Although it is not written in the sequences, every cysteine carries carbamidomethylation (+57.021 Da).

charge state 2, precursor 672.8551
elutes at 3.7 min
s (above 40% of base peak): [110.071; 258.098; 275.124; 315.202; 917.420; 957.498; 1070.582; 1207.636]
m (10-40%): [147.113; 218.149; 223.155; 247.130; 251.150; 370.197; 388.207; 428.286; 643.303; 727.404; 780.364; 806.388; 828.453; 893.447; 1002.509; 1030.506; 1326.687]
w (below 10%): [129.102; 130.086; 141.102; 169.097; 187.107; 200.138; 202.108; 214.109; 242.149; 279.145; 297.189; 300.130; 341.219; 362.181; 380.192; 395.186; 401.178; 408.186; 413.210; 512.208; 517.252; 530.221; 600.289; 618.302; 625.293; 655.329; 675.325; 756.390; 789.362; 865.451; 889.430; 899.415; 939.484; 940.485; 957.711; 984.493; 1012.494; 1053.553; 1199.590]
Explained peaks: 147.113 y1, 218.149 y2, 315.202 y3, 428.286 y4, 727.404 y8, 828.453 y9, 957.498 y10, 1070.582 y11, 1207.636 y12, 275.124 b2, 388.207 b3, 517.252 b4, 618.302 b5, 675.325 b6, 789.362 b8, 395.186 b8(2+), 917.420 b9, 1030.506 b10, 129.102 y1-H2O, 130.086 y1-NH3, 200.138 y2-H2O, 297.189 y3-H2O, 939.484 y10-H2O, 1053.553 y11-NH3, 370.197 b3-H2O, 600.289 b5-H2O, 899.415 b9-H2O, 1012.494 b10-H2O, 247.130 a2, 889.430 a9, 1002.509 a10, 141.102 internal-PA-CO, 169.097 internal-PA, 223.155 internal-HI-CO, 242.149 internal-QL, 251.150 internal-HI, 300.130 internal-GGGQ, 362.181 internal-HIE-H2O, 380.192 internal-HIE, 110.071 imm(H), 940.485 y10-H2O isotope
Suggested sequence: HHIETGGGQLPAK [near certain]
Modified residues: none
Elemental formula: C58H93N19O18
Theoretical neutral mass: 1343.6946 Da
Mass error: +0.8 ppm
Explained intensity: 81%
Bond coverage: 11 of 12
Residues whose order the peaks leave open: none

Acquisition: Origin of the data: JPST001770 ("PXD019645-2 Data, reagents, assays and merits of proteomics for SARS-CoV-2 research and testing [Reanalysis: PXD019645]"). Enzyme: trypsin. Data acquired on Orbitrap Fusion Lumos.